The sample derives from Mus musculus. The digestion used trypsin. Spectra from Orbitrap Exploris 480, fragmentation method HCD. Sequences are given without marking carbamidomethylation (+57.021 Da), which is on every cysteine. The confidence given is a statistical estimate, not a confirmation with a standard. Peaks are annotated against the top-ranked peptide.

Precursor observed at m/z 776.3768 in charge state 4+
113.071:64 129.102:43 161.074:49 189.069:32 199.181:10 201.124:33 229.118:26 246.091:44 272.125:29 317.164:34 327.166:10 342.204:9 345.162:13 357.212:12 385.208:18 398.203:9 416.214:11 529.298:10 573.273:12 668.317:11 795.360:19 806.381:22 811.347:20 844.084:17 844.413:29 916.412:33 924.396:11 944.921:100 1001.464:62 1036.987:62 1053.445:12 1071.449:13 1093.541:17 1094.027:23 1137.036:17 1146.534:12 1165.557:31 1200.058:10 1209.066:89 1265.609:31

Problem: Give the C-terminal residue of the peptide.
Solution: Lysine (K)

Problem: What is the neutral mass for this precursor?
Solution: Using (m/z − 1.00728) × 4, the mass is 3101.478 Da.

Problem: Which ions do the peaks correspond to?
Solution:
* 129.102 = y1-H2O
* 161.074 = a2
* 189.069 = b2
* 201.124 = internal-IS
* 229.118 = internal-DI
* 246.091 = b3
* 272.125 = internal-GVD
* 317.164 = a4
* 342.204 = internal-DII
* 345.162 = b4
* 385.208 = internal-GVDI
* 573.273 = b6
* 806.381 = y22^3+
* 811.347 = y13^2+
* 844.084 = y23^3+
* 844.413 = y23^3+ isotope
* 916.412 = y15^2+
* 944.921 = y16^2+
* 1001.464 = y17^2+
* 1036.987 = y18^2+
* 1053.445 = y9-H2O
* 1071.449 = y9
* 1137.036 = y20^2+
* 1165.557 = y21^2+
* 1200.058 = y22-H2O^2+
* 1209.066 = y22^2+
* 1265.609 = y23^2+

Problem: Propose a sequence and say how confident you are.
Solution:
1. GMGVDIISGSLALGPIHEFHSDEFSETEK: 99%